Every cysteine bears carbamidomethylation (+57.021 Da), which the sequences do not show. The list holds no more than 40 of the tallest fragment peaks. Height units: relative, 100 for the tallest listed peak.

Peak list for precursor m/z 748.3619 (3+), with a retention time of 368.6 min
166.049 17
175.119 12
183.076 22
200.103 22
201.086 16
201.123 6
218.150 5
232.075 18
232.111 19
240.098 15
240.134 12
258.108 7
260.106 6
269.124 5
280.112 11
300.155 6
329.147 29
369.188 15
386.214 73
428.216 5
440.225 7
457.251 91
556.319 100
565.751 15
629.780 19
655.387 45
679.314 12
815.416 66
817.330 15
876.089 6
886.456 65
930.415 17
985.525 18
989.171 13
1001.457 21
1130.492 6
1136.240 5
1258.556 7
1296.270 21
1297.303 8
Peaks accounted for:
y1 +R 175.119
y3 +PN 386.214
y4 +A 457.251
y5 +V 556.319
y6 +V 655.387
y7 +C 815.416
y8 +A 886.456
y9 +V 985.525
b8 817.330
b9 +I 930.415
b10 +A 1001.457
b11 +E 1130.492
b11^2+ 565.751
b12 +Q 1258.556
b12^2+ 629.780
b13^2+ +V 679.314
y3-NH3 369.188
y4-NH3 440.225
AE-H2O internal 183.076
AE internal 201.086
AC internal 232.075
CV-CO internal 232.111
EQ-H2O internal 240.098
EQ internal 258.108
CV internal 260.106
AEQ internal 329.147
AEQV internal 428.216
Shortlist: {"GSNDDEKAIAEQVACVVAPNR": "99%"}
PTMs: only the fixed ones; Theoretical neutral mass: 2242.0648 Da; Intensity explained: 85%; Cleavages seen: 12 of 20; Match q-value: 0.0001; From protein: HP domain-containing protein (TRIADDRAFT_54421, B3RRZ6)

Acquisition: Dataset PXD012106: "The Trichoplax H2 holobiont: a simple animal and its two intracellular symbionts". The sample derives from Trichoplax sp. H2. The sample: material: whole animals. Proteins were subjected to digestion with trypsin. Fragment spectra were generated by HCD and measured on Q Exactive.